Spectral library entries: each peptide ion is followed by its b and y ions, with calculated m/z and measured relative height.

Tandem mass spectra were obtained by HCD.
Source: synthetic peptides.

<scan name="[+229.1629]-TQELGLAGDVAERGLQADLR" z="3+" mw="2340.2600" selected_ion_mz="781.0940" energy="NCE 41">
<mz>175.119 288.203 331.218 459.276 464.770 588.319 602.326 614.344 701.403 715.410 758.425 772.431 785.425 820.939 871.509 877.481 934.507 942.546 999.567 1027.539 1114.594</mz>
<intensity>210 1000 70 60 20 160 20 90 60 10 170 60 10 10 60 10 10 30 10 90 60</intensity>
<ann>"y1" "y2" "b1" "b2" "y8 2+" "b3" "y5" "y11 2+" "b4" "y6" "b5" "y7" "b13 2+" "y16 2+" "b6" "y17 2+" "b16 2+" "b7" "b8" "b18 2+" "b9"</ann>
</scan>

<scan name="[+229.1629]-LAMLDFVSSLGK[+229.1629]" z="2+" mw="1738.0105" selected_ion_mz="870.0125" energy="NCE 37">
<mz>343.254 376.276 414.291 433.297 545.332 546.381 633.413 658.416 720.445 773.443 819.514 920.511 966.582 1019.580 1081.609 1106.612 1193.644 1194.693 1306.728 1325.734 1363.749 1396.771</mz>
<intensity>590 230 670 520 610 180 270 280 600 1000 250 370 480 280 280 120 70 210 30 150 40 210</intensity>
<ann>"b1" "y1" "b2" "y2" "b3" "y3" "y4" "b4" "y5" "b5" "y6" "b6" "y7" "b7" "y8" "b8" "b9" "y9" "b10" "y10" "b11" "y11"</ann>
</scan>

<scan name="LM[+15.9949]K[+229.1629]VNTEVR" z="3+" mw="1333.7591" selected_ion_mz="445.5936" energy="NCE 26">
<mz>175.119 261.127 274.187 309.696 359.230 403.230 416.252 504.278 537.827 611.345 618.321 717.389</mz>
<intensity>120 200 210 840 140 110 60 390 1000 310 670 220</intensity>
<ann>"y1" "b2" "y2" "b3 2+" "b4 2+" "y3" "b5 2+" "y4" "y7 2+" "y8 2+" "y5" "y6"</ann>
</scan>

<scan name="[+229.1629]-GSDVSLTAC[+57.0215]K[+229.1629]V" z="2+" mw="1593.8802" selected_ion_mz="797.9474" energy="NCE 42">
<mz>287.192 374.224 475.344 489.251 588.319 635.375 675.351 706.412 739.408 788.435 807.460 889.483 920.544 960.520 1007.576 1106.644 1120.551</mz>
<intensity>100 80 150 1000 190 170 340 150 30 160 150 160 60 80 120 60 40</intensity>
<ann>"b1" "b2" "y2" "b3" "b4" "y3" "b5" "y4" "b10 2+" "b6" "y5" "b7" "y6" "b8" "y7" "y8" "b9"</ann>
</scan>

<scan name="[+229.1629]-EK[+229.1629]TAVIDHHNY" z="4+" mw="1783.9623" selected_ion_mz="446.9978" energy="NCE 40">
<mz>182.081 296.124 358.739 359.213 409.263 433.183 444.781 494.316 550.858 570.242 608.371 676.901 685.269 798.353 888.555 987.624 1215.735</mz>
<intensity>90 30 150 20 430 120 1000 300 40 30 380 40 20 10 10 10 30</intensity>
<ann>"y1" "y2" "b2 2+" "b1" "b3 2+" "y3" "b4 2+" "b5 2+" "b6 2+" "y4" "b7 2+" "b8 2+" "y5" "y6" "b4" "b5" "b7"</ann>
</scan>

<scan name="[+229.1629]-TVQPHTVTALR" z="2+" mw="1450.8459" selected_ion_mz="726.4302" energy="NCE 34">
<mz>175.119 288.203 331.218 359.240 396.732 399.235 430.286 447.256 447.761 460.288 496.790 547.314 558.345 559.356 561.325 582.832 639.374 660.404 792.457 797.463 893.504 894.516 992.573 1022.574 1093.620 1121.643 1164.657 1277.741</mz>
<intensity>390 40 470 70 120 30 550 240 120 70 80 160 960 250 30 200 110 120 120 80 80 1000 60 310 30 310 70 160</intensity>
<ann>"y1" "y2" "b1" "y3" "b5 2+" "y7 2+" "b2" "b6 2+" "y8 2+" "y4" "b7 2+" "b8 2+" "b3" "y5" "y10 2+" "b9 2+" "b10 2+" "y6" "b5" "y7" "b6" "y8" "b7" "y9" "b8" "y10" "b9" "b10"</ann>
</scan>

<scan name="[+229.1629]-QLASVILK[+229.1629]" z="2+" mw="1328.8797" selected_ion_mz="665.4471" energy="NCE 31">
<mz>358.229 376.276 471.313 489.360 542.350 602.444 629.382 701.512 728.450 788.544 841.534 859.581 954.619 972.665</mz>
<intensity>1000 720 760 500 650 730 370 290 590 810 680 760 440 860</intensity>
<ann>"b1" "y1" "b2" "y2" "b3" "y3" "b4" "y4" "b5" "y5" "b6" "y6" "b7" "y7"</ann>
</scan>

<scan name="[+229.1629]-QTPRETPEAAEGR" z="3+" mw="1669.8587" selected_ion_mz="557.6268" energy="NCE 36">
<mz>175.119 232.140 356.719 358.229 361.183 365.180 415.704 421.240 432.220 459.276 471.764 503.257 584.812 606.802 620.330 632.300 655.849 657.326 720.370 729.353 748.881 830.400 959.443</mz>
<intensity>270 1000 200 140 30 240 30 110 100 360 140 370 410 110 360 170 450 80 920 700 270 170 140</intensity>
<ann>"y1" "y2" "b4 2+" "b1" "y3" "y7 2+" "y8 2+" "b5 2+" "y4" "b2" "b6 2+" "y5" "b8 2+" "y11 2+" "b9 2+" "y6" "b10 2+" "y12 2+" "b11 2+" "y7" "b12 2+" "y8" "y9"</ann>
</scan>

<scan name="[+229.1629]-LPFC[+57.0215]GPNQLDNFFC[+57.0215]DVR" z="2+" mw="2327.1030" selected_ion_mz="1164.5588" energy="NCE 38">
<mz>175.119 274.187 343.254 389.214 440.307 549.245 587.375 696.313 747.406 804.428 843.382 957.425 993.435 1015.523 1072.452 1143.582 1185.536 1256.666 1313.594 1371.693 1427.637 1485.736 1524.690 1581.711 1741.742 1985.863</mz>
<intensity>230 1000 870 50 60 60 110 70 90 70 60 390 20 20 100 40 60 10 30 30 10 10 40 40 10 20</intensity>
<ann>"y1" "y2" "b1" "y3" "b2" "y4" "b3" "y5" "b4" "b5" "y6" "y7" "y16 2+" "b7" "y8" "b8" "y9" "b9" "y10" "b10" "y11" "b11" "y12" "y13" "y14" "y16"</ann>
</scan>

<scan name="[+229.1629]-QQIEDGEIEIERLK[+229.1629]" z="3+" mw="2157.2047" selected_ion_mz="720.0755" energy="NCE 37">
<mz>323.234 358.229 376.276 444.297 486.287 489.360 508.819 565.361 599.371 645.461 658.393 715.906 728.414 774.503 780.428 835.433 836.970 843.441 887.588 891.975 900.462 900.999 1016.630 1029.505 1129.714 1142.589 1271.632 1315.778 1430.805 1559.848 1672.932</mz>
<intensity>320 520 480 400 520 360 40 400 280 80 1000 160 240 80 160 120 160 520 80 120 200 280 80 480 80 80 120 120 80 80 40</intensity>
<ann>"y3 2+" "b1" "y1" "y5 2+" "b2" "y2" "y6 2+" "y7 2+" "b3" "y3" "y9 2+" "y10 2+" "b4" "y4" "y11 2+" "b12 2+" "y12 2+" "b5" "y5" "b13 2+" "b6" "y13 2+" "y6" "b7" "y7" "b8" "b9" "y9" "y10" "y11" "y12"</ann>
</scan>